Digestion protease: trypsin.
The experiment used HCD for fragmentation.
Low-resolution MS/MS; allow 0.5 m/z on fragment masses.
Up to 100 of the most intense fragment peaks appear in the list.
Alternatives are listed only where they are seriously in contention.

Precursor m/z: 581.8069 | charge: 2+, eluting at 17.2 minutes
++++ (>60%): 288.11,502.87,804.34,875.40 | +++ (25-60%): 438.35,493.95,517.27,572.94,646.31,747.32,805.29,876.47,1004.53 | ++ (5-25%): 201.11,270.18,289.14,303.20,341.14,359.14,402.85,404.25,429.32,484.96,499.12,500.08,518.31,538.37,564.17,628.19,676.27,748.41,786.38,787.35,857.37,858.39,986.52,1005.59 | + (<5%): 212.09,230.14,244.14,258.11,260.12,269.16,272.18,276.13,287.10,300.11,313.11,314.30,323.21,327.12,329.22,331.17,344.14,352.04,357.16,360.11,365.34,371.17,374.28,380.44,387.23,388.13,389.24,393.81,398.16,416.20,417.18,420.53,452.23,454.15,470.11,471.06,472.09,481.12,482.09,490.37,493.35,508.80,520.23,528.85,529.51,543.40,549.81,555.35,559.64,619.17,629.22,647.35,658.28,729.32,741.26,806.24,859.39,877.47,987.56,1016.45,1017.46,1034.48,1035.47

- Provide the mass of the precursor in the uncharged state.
  1161.599 Da. Working: subtract the proton mass 1.00728 from the m/z, then multiply by 2.

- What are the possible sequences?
  SAEAGTELTRK 99%

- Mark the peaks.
  804.34 (y7), 875.40 (y8), 288.11 (b3), 502.87 (y9^2), 493.95 (y9-18^2), 572.94 (p-18^2), 438.35 (y8^2), 747.32 (y6), 646.31 (y5), 517.27 (y4 or b6), 1004.53 (y9), 805.29 (y7 M+1), 876.47 (y8 M+1), 538.37 (y10^2), 359.14 (b4), 404.25 (y3), 402.85 (y7^2), 1005.59 (y9 M+1), 786.38 (y7-18), 748.41 (y6 M+1), 341.14 (b4-18), 986.52 (y9-18), 270.18 (b3-18), 303.20 (y2), 499.12 (b6-18), 647.35 (y5 M+1), 416.20 (b5), 1016.45 (b10), 729.32 (y6-18), 331.17 (a4), 260.12 (a3), 398.16 (b5-18), 360.11 (b4 M+1), 1017.46 (b10 M+1), 417.18 (b5 M+1)

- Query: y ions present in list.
  y2, y3, y5, y6, y7, y8, y9 and y10.

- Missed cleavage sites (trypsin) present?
  The peptide has 1, after R10.

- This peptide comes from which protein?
  Protein LiaH (liaH, O32201), residues 186 to 196.

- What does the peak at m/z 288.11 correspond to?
  The identity of the m/z 288.11 peak is b3: the first 3 residues (SAE), charge 1+.